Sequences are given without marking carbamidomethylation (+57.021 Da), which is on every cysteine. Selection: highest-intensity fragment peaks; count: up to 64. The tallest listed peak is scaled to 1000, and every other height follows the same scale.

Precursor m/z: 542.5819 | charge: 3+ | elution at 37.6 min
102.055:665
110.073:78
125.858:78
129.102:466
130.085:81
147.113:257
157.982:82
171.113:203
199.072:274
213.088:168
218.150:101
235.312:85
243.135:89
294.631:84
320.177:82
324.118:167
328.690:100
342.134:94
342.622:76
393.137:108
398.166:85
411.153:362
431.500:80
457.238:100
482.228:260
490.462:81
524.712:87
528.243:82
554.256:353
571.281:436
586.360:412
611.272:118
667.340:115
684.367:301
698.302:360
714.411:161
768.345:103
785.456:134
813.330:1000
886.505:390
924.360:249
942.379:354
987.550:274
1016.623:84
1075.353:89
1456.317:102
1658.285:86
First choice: AKEAGNLEDSEM(diox)TAK
Posterior probability: 85%
Modifications: dioxidation on M12 | Formula: C64H108N18O29S | Monoisotopic mass: 1624.7250 Da | Error: -0.7 ppm | Backbone bonds with an ion: 9 of 14 | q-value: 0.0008 | Organism: Saccharomyces cerevisiae | Measured neutral mass: 1624.724 Da | Order taken from the database: A1-G5, M12-T13
Assignments:
- y1, 147.113
- y2, 218.150
- y4, 482.228
- y5, 611.272
- y6, 698.302
- y7, 813.330
- y8, 942.379
- b5, 457.238
- b6, 571.281
- b7, 684.367
- y1-18, 129.102
- y1-17, 130.085
- y7-18(2+), 398.166
- y8-18, 924.360
- b6-17, 554.256
- b7-17, 667.340
- internal-LE, 243.135
- E immonium, 102.055

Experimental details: Sampled organism(s): Saccharomyces cerevisiae. The study asks how assembly of respiratory complex IV and ATP synthase (complex V) is coordinated in yeast mitochondria, identifying the protein Mra1 as a brake on complex IV assembly. Mitochondria from wild-type and knockout yeast were analysed by complexome profiling (blue-native gel slices) and by differential label-free proteomics of triplicate mitochondrial preparations. Experimental condition: material: mitochondria. The peptides result from digestion with trypsin. Note that the instrument was Orbitrap Exploris 480.